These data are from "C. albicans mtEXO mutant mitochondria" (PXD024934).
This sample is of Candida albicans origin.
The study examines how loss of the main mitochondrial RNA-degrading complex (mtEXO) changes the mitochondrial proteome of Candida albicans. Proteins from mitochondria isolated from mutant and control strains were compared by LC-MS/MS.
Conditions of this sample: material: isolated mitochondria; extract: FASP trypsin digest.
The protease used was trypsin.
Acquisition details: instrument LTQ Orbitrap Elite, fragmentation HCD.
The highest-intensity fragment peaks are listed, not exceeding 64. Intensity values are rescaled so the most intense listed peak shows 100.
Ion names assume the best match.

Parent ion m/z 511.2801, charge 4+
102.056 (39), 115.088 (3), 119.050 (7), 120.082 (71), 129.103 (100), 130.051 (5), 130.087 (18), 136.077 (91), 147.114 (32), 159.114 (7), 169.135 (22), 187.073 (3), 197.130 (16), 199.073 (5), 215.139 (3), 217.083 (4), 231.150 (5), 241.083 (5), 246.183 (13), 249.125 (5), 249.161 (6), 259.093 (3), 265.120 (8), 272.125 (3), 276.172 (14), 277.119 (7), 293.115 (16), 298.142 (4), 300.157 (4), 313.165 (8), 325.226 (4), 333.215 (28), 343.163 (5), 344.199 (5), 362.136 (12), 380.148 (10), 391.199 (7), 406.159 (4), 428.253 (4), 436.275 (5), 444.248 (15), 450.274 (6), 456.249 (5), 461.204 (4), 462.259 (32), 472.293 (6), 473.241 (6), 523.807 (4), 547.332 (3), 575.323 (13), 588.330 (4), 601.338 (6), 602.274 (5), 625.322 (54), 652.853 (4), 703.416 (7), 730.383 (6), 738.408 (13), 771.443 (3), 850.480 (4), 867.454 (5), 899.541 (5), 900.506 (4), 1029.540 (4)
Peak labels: 147.114: y1 +K; 246.183: y2 +V; 333.215: y3 +S; 462.259: y4 +E; 625.322: y5 +Y; 313.165: y5++; 738.408: y6 +L; 867.454: y7 +E; 276.172: b2 +FK; 391.199: b3 +D; 575.323: b5 +AL; 703.416: b6 +K; 899.541: b8 +PV; 450.274: b8++; 523.807: b9++ +F; 588.330: b10++ +E; 652.853: b11++ +E; 129.103: y1-H2O; 130.087: y1-NH3; 444.248: y4-H2O; 169.135: int(PV-CO); 187.073: int(DA); 197.130: int(PV); 199.073: int(ES-H2O); 217.083: int(ES); 241.083: int(EE-H2O); 249.125: int(FE-CO); 259.093: int(EE); 265.120: int(YE-CO); 277.119: int(FE); 293.115: int(YE); 300.157: int(DAL); 325.226: int(KPV); 344.199: int(PVF); 362.136: int(YES-H2O); 380.148: int(YES); 428.253: int(KDAL); 472.293: int(KPVF); 473.241: int(PVFE); 102.056: imm E; 120.082: imm F; 136.077: imm Y
Proposed sequence: FKDALKPVFEELYESVK
How sure: 99%
Molecular formula: C97H148N20O28 | Mass error: +6.9 ppm | Matched intensity: 88% | Measured neutral mass: 2041.091 Da